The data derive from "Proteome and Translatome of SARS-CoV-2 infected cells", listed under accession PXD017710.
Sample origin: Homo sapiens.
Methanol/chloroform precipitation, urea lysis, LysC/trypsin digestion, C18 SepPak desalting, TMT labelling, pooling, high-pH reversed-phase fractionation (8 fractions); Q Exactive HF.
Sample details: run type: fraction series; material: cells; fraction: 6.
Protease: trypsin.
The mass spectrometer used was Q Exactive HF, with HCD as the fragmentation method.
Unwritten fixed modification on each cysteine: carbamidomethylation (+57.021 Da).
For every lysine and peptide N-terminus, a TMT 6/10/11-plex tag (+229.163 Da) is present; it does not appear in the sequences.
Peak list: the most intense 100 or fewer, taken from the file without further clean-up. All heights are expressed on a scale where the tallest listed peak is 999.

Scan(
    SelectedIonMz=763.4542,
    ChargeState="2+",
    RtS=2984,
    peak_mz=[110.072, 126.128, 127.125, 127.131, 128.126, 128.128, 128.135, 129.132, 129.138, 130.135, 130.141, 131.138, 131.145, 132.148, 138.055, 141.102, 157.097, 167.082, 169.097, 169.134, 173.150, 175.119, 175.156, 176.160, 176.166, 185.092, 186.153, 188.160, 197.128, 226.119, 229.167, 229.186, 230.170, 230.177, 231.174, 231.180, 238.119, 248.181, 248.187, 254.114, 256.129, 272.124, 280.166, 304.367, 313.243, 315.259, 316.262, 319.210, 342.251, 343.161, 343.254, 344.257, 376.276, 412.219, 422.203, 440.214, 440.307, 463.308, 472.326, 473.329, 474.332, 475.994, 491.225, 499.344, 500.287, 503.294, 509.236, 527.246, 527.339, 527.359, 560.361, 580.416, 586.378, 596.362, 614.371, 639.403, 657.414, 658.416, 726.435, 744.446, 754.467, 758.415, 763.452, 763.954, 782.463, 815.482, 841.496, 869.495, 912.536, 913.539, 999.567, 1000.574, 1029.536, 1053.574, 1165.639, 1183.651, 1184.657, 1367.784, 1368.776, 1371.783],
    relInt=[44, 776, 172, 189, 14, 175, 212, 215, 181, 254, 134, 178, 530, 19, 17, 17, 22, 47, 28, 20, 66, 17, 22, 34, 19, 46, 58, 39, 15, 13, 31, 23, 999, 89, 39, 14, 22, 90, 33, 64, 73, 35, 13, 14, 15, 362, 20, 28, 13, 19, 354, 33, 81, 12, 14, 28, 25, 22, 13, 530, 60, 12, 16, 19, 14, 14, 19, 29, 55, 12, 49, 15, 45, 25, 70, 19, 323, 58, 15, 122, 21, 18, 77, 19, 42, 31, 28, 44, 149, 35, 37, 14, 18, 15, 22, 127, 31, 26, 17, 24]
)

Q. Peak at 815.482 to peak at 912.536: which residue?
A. That is a gap of 97.054, so it matches proline (P) (residue mass 97.053).

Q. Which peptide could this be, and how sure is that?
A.
  LPSSPASPSPK (confident, 99%)

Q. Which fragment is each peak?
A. 376.276 [y1], 473.329 [y2], 560.361 [y3], 657.414 [y4], 744.446 [y5], 815.482 [y6], 912.536 [y7], 999.567 [y8], 500.287 [y8^2+], 1183.651 [y10], 343.254 [b1], 440.307 [b2], 527.339 [b3], 614.371 [b4], 782.463 [b6], 869.495 [b7], 1053.574 [b9], 639.403 [y4-H2O], 726.435 [y5-H2O], 1165.639 [y10-H2O], 596.362 [b4-H2O], 315.259 [a1], 499.344 [a3], 586.378 [a4], 754.467 [a6], 841.496 [a7], 763.452 [p^2+], 141.102 [int(PA-CO)], 157.097 [int(PS-CO)], 167.082 [int(PS-H2O)], 169.097 [int(PA)], 185.092 [int(PS)], 238.119 [int(SPA-H2O)], 254.114 [int(PSS-H2O)], 256.129 [int(SPA)], 272.124 [int(PSS)], 343.161 [int(SSPA)], 440.214 [int(PSSPA)], 527.246 [int(PSSPAS)], 230.170 [whole tag], 126.128 [reporter], 127.125 [reporter], 127.131 [reporter], 128.126 [reporter], 128.128 [reporter], 128.135 [reporter], 129.132 [reporter], 129.138 [reporter], 130.135 [reporter], 130.141 [reporter], 131.138 [reporter], 131.145 [reporter], 132.148 [reporter isotope], 231.174 [whole tag isotope], 316.262 [a1 isotope], 344.257 [b1 isotope], 474.332 [y2 isotope], 658.416 [y4 isotope], 763.954 [p^2+ isotope], 913.539 [y7 isotope], 1000.574 [y8 isotope], 1184.657 [y10 isotope]

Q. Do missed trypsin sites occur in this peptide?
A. No, none.

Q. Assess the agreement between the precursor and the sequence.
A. Theoretical m/z 763.4531; mass error +1.4 ppm.

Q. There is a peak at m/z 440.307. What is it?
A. The peak at m/z 440.307 comes from b2, that is, the first 2 residues (LP), charge 1+.

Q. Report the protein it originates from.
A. Band 4.1-like protein 1 (EPB41L1, Q9H4G0), residues 538 to 548.